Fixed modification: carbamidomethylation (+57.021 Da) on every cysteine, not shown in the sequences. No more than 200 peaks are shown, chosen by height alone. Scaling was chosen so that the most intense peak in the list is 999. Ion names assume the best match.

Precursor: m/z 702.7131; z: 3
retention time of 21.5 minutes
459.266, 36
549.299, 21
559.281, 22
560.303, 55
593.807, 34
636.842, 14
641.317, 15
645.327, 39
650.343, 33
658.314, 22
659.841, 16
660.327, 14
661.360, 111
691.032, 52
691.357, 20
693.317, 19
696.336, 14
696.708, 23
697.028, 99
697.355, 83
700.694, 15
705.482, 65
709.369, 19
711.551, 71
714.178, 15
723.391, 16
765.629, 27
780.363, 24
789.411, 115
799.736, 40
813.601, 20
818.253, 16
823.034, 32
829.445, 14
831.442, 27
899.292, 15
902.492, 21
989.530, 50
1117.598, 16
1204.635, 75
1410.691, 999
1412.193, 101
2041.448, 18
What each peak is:
m/z 459.266: y4
m/z 560.303: y5
m/z 661.360: y6
m/z 789.411: y7
m/z 902.492: y8
m/z 989.530: b9
m/z 1117.598: b10
m/z 559.281: b10^2
m/z 723.391: b13^2
m/z 593.807: b11-H2O^2
m/z 650.343: b12-H2O^2
m/z 696.708: prec-H2O^3
m/z 697.028: prec-NH3^3
Candidate: IK(me)SFWNAGAQSIQTTLNGR (speculative, 30%)

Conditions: The specimen is from Pythium sp. PV So7. The study profiles the secreted/extracellular proteome (secretome) of the human and animal pathogenic oomycete Pythium insidiosum, strain Pi-S, a clinical isolate. Cell-free culture filtrates from cultures grown at ambient (25 °C) and body (37 °C) temperature were analysed in duplicate to find temperature-responsive secreted proteins. Conditions of this sample: strain: Pi-S; material: cell-free culture filtrate; medium: Sabouraud dextrose broth; time: 7 days; treatment: 25 °C (ambient temperature). Proteins were proteolysed with trypsin. Instrument of acquisition: Bruker Daltonics micrOTOF series.